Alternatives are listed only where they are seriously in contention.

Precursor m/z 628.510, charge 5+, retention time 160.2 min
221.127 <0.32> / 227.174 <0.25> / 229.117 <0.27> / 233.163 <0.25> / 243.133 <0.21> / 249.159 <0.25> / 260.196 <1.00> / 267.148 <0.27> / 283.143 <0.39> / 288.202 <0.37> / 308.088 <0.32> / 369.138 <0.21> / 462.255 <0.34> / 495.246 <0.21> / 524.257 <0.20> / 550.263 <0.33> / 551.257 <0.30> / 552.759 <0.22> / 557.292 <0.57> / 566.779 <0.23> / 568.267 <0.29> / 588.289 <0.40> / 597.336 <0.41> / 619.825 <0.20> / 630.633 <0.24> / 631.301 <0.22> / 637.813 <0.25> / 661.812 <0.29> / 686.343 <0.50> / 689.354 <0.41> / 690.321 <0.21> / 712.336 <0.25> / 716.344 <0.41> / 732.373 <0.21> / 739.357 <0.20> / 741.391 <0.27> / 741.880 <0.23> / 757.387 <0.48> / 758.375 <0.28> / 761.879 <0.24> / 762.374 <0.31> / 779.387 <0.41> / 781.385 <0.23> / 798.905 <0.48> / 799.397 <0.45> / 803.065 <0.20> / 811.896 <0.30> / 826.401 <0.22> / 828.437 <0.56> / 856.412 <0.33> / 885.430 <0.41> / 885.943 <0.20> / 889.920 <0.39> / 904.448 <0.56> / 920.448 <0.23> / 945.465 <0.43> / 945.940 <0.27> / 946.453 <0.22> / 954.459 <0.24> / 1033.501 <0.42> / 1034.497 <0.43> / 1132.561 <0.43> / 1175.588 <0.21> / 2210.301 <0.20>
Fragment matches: {"y2": 260.20, "y4": 462.26, "y6": 686.34, "y7": 757.39, "y8": 904.45, "y9": 1033.50, "y10": 1132.56, "y10++": 566.78, "y24+++": 885.43, "b18++": 954.46, "b4-NH3": 369.14, "b6-H2O": 568.27, "b14-NH3++": 739.36, "b18-H2O++": 945.47, "b18-NH3++": 945.94, "y9 13C": 1034.50}
Sequence: QAGEVTFADAHRPNLNEGVVEFASHSDLK
Certainty: 0.90
Modified residues: none
Chemical formula: C136H208N40O46
Intensity explained: 31%
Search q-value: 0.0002
Source protein: Serine/arginine-rich splicing factor 5 (srsf5b, Q6DHJ0)
Position in protein: 132-160

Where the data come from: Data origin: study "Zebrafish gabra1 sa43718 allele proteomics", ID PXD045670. Source organism: Danio rerio. Protein cleavage by trypsin. Measurements were performed with Q Exactive as the instrument.